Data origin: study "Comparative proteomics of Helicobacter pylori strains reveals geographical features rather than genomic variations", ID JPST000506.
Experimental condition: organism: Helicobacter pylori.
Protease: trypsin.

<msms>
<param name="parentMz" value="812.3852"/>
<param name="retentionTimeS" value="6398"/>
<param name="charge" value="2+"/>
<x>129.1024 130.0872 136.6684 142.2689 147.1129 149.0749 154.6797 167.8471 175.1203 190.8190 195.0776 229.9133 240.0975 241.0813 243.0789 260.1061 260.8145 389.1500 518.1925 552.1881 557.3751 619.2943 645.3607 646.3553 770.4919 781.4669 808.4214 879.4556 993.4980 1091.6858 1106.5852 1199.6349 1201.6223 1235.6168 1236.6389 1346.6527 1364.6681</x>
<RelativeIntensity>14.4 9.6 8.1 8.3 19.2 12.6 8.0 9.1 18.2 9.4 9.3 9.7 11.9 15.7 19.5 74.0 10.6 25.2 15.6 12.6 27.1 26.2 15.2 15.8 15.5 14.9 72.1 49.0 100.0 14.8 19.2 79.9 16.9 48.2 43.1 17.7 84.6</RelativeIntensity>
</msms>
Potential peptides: {"MQEELNAYQQEIK": "very high"}
Formula: C69H110N18O25S
Theoretical neutral mass: 1622.7610 Da
Share of listed intensity explained: 59%
Backbone bonds with an ion: 8 of 12
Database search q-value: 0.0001
Stretches of unproven order: M1-Q2, Q9-I12
Explained peaks: 147.1129 [y1], 645.3607 [y5], 808.4214 [y6], 879.4556 [y7], 993.4980 [y8], 1106.5852 [y9], 1235.6168 [y10], 1364.6681 [y11], 260.1061 [b2], 389.1500 [b3], 518.1925 [b4], 129.1024 [y1-18], 130.0872 [y1-17], 1346.6527 [y11-18], 243.0789 [b2-17]